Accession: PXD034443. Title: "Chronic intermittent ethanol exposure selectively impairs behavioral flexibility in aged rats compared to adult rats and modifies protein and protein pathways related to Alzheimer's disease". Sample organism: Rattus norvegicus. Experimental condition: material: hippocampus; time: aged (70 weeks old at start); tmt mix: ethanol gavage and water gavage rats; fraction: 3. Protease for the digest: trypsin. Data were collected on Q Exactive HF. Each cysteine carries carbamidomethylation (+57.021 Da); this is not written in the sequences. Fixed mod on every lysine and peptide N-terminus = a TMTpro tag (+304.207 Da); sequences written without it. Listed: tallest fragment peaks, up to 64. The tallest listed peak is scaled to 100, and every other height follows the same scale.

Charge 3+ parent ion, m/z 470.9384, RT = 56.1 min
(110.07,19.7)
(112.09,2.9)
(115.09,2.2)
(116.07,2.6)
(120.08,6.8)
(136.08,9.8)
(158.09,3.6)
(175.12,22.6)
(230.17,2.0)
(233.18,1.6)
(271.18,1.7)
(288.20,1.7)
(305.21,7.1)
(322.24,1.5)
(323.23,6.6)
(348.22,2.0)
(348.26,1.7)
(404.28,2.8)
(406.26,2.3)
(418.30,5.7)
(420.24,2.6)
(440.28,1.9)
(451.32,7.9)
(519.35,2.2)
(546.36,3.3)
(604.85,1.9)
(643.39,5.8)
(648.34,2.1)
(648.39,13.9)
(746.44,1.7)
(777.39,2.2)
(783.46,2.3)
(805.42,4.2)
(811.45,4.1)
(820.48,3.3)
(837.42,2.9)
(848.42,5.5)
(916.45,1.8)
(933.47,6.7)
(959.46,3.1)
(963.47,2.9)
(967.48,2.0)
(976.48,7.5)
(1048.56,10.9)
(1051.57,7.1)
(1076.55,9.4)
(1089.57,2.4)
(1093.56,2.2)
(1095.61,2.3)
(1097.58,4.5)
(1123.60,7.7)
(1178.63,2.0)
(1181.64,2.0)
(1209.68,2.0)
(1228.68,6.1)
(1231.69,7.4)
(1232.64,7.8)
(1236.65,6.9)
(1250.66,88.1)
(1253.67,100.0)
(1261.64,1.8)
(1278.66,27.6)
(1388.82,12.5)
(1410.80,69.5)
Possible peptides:
1. LQAENLQLR plus a sodium ion in place of a proton (+21.982 Da), site not determined | low
Fragment assignments:
- 175.12: y1+
- 288.20: y2+
- 643.39: y5+
- 418.30: b1+
- 546.36: b2+
- 1123.60: b7+
- 158.09: y1-NH3+
- 271.18: y2-NH3+
- 777.39: y6-NH3+
- 848.42: y7-NH3+
- 976.48: y8-NH3+
- 1095.61: a7+
- 1410.80: precursor+
- 112.09: imm. R-NH3
- 305.21: intact tag